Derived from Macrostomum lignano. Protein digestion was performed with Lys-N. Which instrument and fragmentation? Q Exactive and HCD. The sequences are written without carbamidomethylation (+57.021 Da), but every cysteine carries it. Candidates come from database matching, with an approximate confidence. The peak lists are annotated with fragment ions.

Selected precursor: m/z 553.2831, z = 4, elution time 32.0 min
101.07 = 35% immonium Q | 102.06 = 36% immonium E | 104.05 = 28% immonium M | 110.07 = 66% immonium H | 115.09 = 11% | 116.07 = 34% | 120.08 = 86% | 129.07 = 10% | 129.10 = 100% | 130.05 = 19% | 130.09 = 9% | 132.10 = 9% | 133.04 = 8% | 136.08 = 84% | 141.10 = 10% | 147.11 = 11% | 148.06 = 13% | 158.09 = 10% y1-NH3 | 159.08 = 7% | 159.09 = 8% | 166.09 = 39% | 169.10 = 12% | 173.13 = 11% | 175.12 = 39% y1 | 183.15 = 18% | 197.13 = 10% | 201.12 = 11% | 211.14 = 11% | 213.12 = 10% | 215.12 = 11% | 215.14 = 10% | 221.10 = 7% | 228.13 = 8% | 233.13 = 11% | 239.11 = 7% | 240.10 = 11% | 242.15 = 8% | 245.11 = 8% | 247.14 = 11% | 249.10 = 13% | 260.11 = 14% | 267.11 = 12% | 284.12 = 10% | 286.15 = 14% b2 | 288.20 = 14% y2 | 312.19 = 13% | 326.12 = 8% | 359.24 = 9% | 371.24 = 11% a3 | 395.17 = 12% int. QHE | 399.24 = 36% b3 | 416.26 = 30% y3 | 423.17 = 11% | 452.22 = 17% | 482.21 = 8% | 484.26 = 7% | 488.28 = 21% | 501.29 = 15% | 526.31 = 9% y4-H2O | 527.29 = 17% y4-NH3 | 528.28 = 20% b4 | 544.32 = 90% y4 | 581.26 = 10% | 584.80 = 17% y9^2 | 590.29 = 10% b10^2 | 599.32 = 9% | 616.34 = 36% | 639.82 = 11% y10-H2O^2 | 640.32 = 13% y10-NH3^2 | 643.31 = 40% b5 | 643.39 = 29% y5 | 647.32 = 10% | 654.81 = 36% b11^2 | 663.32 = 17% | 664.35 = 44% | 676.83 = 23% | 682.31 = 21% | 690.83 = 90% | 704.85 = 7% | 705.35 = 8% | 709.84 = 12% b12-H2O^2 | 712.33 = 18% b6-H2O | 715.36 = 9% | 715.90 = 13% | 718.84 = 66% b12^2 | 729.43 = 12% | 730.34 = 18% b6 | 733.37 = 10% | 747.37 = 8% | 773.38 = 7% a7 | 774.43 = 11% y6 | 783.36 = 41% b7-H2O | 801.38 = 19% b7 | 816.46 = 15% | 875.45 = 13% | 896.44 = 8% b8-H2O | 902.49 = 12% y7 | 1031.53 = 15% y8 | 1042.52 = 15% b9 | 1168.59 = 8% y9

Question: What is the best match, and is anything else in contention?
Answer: REIEDSALQHEQMVQQLR
Estimated confidence: confident, 99%